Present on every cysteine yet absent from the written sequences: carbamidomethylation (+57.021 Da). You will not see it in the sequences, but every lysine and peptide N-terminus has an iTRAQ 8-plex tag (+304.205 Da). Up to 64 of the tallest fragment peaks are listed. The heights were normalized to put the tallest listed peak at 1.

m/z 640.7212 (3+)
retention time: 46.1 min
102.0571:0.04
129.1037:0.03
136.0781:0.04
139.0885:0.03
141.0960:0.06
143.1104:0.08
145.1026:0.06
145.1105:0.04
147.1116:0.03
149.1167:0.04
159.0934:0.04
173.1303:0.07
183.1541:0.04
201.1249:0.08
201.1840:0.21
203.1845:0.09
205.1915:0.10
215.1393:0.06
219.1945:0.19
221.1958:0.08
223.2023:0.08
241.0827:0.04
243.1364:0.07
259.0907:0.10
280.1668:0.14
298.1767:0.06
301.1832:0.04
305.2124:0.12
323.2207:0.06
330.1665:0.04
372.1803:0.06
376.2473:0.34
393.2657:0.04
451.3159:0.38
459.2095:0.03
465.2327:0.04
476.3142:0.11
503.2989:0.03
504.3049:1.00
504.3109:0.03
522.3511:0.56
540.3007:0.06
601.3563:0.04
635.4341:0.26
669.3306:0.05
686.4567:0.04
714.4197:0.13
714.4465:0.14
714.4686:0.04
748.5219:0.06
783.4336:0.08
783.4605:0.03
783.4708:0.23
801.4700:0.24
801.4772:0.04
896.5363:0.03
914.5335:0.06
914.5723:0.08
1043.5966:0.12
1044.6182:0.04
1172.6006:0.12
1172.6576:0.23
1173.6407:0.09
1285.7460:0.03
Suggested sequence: AQPLSLEELLAK - 99%
Mods: only the fixed ones
Molecular formula: C73[13C]14H150N20[15N]2O25
Theoretical neutral mass: 1919.1553 Da
Backbone bonds with an ion: 11 of 11
Observed mass: 1919.142 Da
Residues the ladder does not order: none
Marked peaks: 280.17 [int(PLS-H2O)], 298.18 [int(PLS)], 305.21 [tag ion], 330.17 [int(SLE)], 376.25 [b1], 451.32 [y1], 459.21 [int(SLEE)], 476.31 [a2], 504.31 [b2], 522.35 [y2], 540.30 [int(PLSLE)], 601.36 [b3], 635.43 [y3], 714.45 [b4], 748.52 [y4], 783.47 [b5-H2O], 801.48 [b5], 896.54 [b6-H2O], 914.57 [b6], 1043.60 [b7], 1172.66 [b8], 1285.75 [b9]

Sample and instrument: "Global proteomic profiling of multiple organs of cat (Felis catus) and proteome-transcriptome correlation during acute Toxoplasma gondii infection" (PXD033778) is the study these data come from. The biological source of the sample is Felis catus. Cats were orally infected with Toxoplasma gondii PRU cysts or given PBS, and six organs were harvested on day 7 post-infection. iTRAQ 8-plex proteomics compared infected and control cats in each organ. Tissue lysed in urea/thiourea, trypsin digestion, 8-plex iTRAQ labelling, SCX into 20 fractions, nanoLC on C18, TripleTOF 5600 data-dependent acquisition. Sample details: time: 7 days post-infection. Digestion was done with trypsin. The mass spectrometer used for acquisition was TripleTOF 5600.